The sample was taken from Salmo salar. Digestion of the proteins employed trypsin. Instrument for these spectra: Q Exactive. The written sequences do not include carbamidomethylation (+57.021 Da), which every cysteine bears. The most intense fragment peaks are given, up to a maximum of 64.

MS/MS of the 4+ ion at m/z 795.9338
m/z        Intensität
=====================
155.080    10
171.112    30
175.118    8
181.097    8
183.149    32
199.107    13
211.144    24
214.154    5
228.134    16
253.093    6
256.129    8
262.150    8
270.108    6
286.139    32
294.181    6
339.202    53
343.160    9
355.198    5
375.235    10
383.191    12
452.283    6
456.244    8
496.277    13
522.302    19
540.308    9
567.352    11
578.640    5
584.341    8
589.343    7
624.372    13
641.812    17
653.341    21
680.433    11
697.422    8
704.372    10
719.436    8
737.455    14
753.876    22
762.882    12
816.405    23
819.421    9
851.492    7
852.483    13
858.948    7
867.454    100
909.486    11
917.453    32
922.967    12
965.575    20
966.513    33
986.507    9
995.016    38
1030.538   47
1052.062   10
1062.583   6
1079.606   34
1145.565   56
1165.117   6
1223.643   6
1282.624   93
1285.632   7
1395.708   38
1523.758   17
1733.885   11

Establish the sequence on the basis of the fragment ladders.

In neutral form, the 4+ precursor at m/z 795.9338 has a mass of 3179.706 Da.

The y-ion series, read from the C-terminus, with a start of 19.018 (water plus a proton):
y1 175.118: +156.100 = R
y2 262.150: +87.032 = S
y3 375.235: +113.085 = L/I
y4 522.302: +147.067 = F
y5 653.341: +131.039 = M
y6 816.405: +163.064 = Y
y7 917.453: +101.048 = T
y8 1030.538: +113.085 = L/I
y9 1145.565: +115.027 = D
y10 1282.624: +137.059 = H
y11 1395.708: +113.084 = L/I
y12 1523.758: +128.050 = Q
Subtracting the last y ion from MH+: 1656.96 = an unread stretch

b ions in order from the N-terminus, measured from a proton (1.007):
b2 171.112: +170.105 = a mass that would fit A + V, or G + L/I
b3 286.139: +115.027 = D
b4 383.191: +97.052 = P
b5 496.277: +113.086 = L/I
b6 624.372: +128.095 = K
b7 737.455: +113.083 = L/I
b8 852.483: +115.028 = tentatively D
b10 1079.606: +227.123 = a mass that would fit A + R, or L/I + N, or Q + V

Across the two ladders, b 1079.606 to the complement of y 1523.758: 578.36 = an unread stretch

Partial sequence: (170.105 Da)DPLKL(115.028 Da)(227.123 Da)(578.36 Da)QLHDLTYMFLSR. L = Leu or Ile.

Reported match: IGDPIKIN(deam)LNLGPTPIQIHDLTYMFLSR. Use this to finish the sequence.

170.105 = IG (calculated 170.106)
115.028 = N(deam) (calculated 115.027)
227.123 = LN (calculated 227.127)
578.36 = LGPTPI (calculated 578.343)
Its calculated mass is 3179.705 Da, and the precursor gives 3179.706.

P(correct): 0.98
Fragment annotation:
155.080 internal GP
171.112 b2
175.118 y1
181.097 internal PT-H2O
183.149 internal PI-CO
199.107 internal PT
211.144 internal PI
228.134 internal LN
253.093 internal HD
256.129 internal GPT
262.150 y2
270.108 internal GDP
286.139 b3
339.202 internal PIQ
343.160 internal N(deam)LN
355.198 a4
375.235 y3
383.191 b4
452.283 internal PIQI
456.244 internal IN(deam)LN
496.277 b5
522.302 y4
540.308 b10^2
567.352 internal PIKIN(deam)
578.640 y14^3
589.343 internal PIQIH
624.372 b6
641.812 y10^2
653.341 y5
680.433 internal PIKIN(deam)L
704.372 internal PIQIHD
737.455 b7
753.876 y12-NH3^2
816.405 y6
852.483 b8
858.948 y14-NH3^2
867.454 y14^2
917.453 y7
966.513 y16^2
986.507 y17-NH3^2
995.016 y17^2
1030.538 y8
1062.583 b10-NH3
1079.606 b10
1145.565 y9
1165.117 y20^2
1282.624 y10
1395.708 y11
1523.758 y12